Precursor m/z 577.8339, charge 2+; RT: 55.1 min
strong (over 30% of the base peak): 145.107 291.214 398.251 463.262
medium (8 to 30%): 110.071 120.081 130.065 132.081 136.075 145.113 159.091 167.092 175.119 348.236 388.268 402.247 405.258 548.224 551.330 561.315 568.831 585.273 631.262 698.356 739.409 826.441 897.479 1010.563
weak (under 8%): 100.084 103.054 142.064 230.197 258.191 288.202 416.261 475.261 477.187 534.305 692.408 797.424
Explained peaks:
| m/z | ion |
|---|---|
| 136.075 | imm(Y) |
| 230.197 | a1 |
| 258.191 | b1 |
| 291.214 | y1 |
| 388.268 | a3 |
| 398.251 | b3-H2O |
| 416.261 | b3 |
| 463.262 | y2 |
| 561.315 | b4-H2O |
| 568.831 | precursor-H2O²⁺ |
| 692.408 | b5 |
| 739.409 | y4 |
| 826.441 | y5 |
| 897.479 | y6 |
Proposed peptide: (itraq4)-LASYLD(cam)K(itraq4) - strong
PTMs: an iTRAQ 4-plex tag on the N-terminus, carbamidomethylation on D6 and an iTRAQ 4-plex tag on K7; Formula: C47[13C]6H87N11[15N]2O15; Precursor mass error: -4.7 ppm; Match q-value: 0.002; Observed mass: 1153.653 Da; Stretches of unproven order: Y4-L5

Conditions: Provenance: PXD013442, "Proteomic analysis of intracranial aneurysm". The sample derives from Homo sapiens. Conditions of this sample: material: brain vessel tissue; groups in itraq mix: control and three intracranial aneurysm subgroups (pooled). The proteins had been digested by trypsin. Mass spectrometer: LTQ Orbitrap. Fragmentation method: HCD.